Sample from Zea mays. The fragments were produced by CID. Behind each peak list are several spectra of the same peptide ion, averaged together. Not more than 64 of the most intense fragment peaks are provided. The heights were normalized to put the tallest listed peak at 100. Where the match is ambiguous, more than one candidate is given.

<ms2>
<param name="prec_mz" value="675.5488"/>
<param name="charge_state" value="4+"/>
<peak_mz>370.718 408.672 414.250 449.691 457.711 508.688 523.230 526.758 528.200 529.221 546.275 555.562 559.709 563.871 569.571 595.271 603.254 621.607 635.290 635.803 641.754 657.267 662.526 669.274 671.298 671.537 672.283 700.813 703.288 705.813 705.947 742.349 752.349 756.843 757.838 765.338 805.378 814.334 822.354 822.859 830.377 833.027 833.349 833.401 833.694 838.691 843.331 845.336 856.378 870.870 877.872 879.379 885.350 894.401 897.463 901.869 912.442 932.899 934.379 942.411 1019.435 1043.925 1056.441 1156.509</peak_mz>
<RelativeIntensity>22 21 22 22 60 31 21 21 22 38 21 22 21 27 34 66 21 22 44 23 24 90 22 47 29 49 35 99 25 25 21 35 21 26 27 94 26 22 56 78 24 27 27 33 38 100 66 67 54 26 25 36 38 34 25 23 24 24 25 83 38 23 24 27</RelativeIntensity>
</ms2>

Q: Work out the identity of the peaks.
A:
- 595.271: y(4)
- 742.349: y(5) +F
- 856.378: y(6) +N
- 1019.435: y(7) +Y
- 1156.509: y(8) +H
- 635.290: y(9) 2+ +L
- 700.813: y(10) 2+ +M
- 765.338: y(11) 2+ +E
- 822.354: y(12) 2+ +N
- 879.379: y(13) 2+ +N
- 843.331: b(7)
- 942.411: b(8) +V
- 1056.441: b(9) +N
- 756.843: y(11)-NH3 2+
- 870.870: y(13)-NH3 2+
- 641.754: b(11)-NH3 2+
- 1043.925: b(17)-H2O 2+
- 671.298: prec-NH3 4+
- 671.537: prec-NH3 4+ iso1
- 822.859: y(12) 2+ iso1

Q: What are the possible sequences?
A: GEFAHWDVNNEMLHYNFYEQR
Confidence: 0.99
Runners-up: -

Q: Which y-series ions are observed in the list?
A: y4, y5, y6, y7, y8, y9, y10, y11, y12 and y13.

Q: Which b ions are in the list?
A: b7, b8 and b9.

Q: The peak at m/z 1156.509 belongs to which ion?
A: The ion y(8) gives the peak at m/z 1156.509; it corresponds to the last 8 residues (HYNFYEQR), charge 1+.